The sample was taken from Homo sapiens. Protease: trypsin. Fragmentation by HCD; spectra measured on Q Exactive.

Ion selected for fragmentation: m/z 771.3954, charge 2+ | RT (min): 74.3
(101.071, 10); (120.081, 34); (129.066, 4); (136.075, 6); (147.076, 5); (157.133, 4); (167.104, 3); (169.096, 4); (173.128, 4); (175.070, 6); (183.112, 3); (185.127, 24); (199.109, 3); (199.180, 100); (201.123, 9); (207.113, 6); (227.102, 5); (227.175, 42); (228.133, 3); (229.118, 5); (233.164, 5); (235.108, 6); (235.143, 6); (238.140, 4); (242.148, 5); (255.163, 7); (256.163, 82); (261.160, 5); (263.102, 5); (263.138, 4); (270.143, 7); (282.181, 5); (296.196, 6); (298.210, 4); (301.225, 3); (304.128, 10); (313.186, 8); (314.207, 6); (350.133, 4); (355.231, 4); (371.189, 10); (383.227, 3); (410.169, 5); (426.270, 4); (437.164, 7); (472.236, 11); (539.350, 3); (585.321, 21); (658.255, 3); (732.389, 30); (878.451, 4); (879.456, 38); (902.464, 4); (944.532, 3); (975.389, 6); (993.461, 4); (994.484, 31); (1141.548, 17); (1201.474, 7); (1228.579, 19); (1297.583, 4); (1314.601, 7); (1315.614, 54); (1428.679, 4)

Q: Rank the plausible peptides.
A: LLSSFDFFLTDAR(+10) (secure)

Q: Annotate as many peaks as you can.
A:
120.08: F immonium
147.08: SS-CO internal
173.13: LS-CO internal
175.07: SS internal
183.11: LS-H2O internal
185.13: y_1
199.18: a_2
201.12: LS internal
207.11: SF-CO internal
227.18: b_2
233.16: FL-CO internal
235.11: SF internal
256.16: y_2
261.16: FL internal
263.10: FD internal
296.20: b_3-H2O
314.21: b_3
350.13: SFD internal
371.19: y_3
383.23: b_4-H2O
410.17: FDF internal
437.16: SSFD internal
472.24: y_4
585.32: y_5
732.39: y_6
879.46: y_7
994.48: y_8
1141.55: y_9
1228.58: y_10
1315.61: y_11

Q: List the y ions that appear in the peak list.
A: y1, y2, y3, y4, y5, y6, y7, y8, y9, y10 and y11.

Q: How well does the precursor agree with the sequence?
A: Theoretical m/z 771.3973; mass error -2.5 ppm.